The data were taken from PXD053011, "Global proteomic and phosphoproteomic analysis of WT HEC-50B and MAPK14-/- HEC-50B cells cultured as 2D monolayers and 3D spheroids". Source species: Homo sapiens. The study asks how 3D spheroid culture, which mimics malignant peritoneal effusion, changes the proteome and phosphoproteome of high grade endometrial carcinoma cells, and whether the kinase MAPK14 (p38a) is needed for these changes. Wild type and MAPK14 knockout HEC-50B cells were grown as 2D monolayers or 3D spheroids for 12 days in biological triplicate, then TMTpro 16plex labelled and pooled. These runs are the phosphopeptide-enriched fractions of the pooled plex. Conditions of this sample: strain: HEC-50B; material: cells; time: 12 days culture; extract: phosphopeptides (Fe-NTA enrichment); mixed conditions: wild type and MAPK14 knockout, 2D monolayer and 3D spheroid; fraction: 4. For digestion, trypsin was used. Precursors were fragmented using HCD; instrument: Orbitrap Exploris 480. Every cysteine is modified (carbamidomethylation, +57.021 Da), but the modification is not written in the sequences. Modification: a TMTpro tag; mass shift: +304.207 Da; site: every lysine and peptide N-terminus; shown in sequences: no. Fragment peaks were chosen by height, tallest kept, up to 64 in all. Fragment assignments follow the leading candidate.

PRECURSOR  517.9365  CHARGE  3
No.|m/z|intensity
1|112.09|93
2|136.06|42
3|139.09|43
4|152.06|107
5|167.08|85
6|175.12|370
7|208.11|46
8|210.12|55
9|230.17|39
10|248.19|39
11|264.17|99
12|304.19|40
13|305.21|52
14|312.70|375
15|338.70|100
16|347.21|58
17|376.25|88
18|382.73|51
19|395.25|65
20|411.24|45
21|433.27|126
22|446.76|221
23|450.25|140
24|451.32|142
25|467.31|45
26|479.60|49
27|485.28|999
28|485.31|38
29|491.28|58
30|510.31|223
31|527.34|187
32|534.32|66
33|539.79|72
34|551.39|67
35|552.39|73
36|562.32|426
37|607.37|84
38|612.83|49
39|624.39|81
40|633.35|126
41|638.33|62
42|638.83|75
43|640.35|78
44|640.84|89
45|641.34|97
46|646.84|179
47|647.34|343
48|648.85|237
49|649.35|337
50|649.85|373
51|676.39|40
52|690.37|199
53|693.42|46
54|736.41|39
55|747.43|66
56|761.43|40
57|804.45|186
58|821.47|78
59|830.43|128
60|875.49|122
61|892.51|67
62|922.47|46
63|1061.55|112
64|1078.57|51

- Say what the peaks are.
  {"R-NH3 immonium": 112.09, "y1": 175.12, "y4^2": 264.17, "y5-NH3^2": 304.19, "cleaved tag": 305.21, "y5^2": 312.70, "y6-H3PO4^2": 347.21, "b1": 376.25, "y7-H3PO4^2": 382.73, "y8-H3PO4^2": 411.24, "b2": 433.27, "y9-H3PO4^2": 446.76, "parent-H3PO4^3": 485.28, "y4-NH3": 510.31, "y4": 527.34, "a3": 534.32, "y11-H3PO4^2": 539.79, "b3": 562.32, "y5-NH3": 607.37, "y5": 624.39, "b4": 633.35, "b5": 690.37, "y6-H3PO4": 693.42, "y8-H3PO4": 821.47, "b7-H3PO4": 830.43, "y9-H3PO4": 892.51, "y11-H3PO4": 1078.57}

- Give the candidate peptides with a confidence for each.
  AGEAGAS(+79.97)PPVRR (almost certain, 99%)

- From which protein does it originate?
  Beta-2-syntrophin (SNTB2, Q13425), residues 104 to 115.

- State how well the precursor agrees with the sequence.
  theoretical_mz=517.9370; error=-0.9 ppm.